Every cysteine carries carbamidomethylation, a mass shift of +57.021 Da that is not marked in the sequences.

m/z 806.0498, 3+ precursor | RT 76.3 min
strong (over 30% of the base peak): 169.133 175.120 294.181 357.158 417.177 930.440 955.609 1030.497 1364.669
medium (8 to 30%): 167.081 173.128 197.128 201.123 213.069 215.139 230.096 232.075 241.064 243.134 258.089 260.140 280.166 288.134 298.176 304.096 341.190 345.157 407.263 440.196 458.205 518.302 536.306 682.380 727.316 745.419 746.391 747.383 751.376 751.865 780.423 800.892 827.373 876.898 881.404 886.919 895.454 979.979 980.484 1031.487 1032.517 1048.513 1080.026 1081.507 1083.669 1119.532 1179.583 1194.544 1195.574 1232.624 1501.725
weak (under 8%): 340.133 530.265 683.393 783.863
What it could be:
#1 CPVTVSGDVHGQFHDLMELFK [0.99]
Mods: only the fixed ones
Formula: C107H162N28O32S2
Intensity explained: 56%
Cleavages seen: 15 of 20
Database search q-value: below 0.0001
Neutral mass: 2415.128 Da
Annotation:
294.18  y2
407.26  y3
536.31  y4
780.42  y6
895.45  y7
1032.52  y8
1179.58  y9
1364.67  y11
1501.73  y12
751.38  y12++
800.89  y13++
886.92  y15++
930.44  y16++
979.98  y17++
1030.50  y18++
1080.03  y19++
258.09  b2
357.16  b3
458.21  b4
518.30  y4-H2O
260.14  y4-NH3++
440.20  b4-H2O
230.10  a2
169.13  internal PV-CO
173.13  internal VT-CO
197.13  internal PV
201.12  internal VT
215.14  internal EL-CO
243.13  internal EL
280.17  internal PVT-H2O
298.18  internal PVT
980.48  y17++ isotope

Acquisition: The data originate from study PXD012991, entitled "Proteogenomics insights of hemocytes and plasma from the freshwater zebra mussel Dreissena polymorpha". The sample material stems from Dreissena polymorpha. Peptides were produced with trypsin as the protease. Spectrometer: Q Exactive.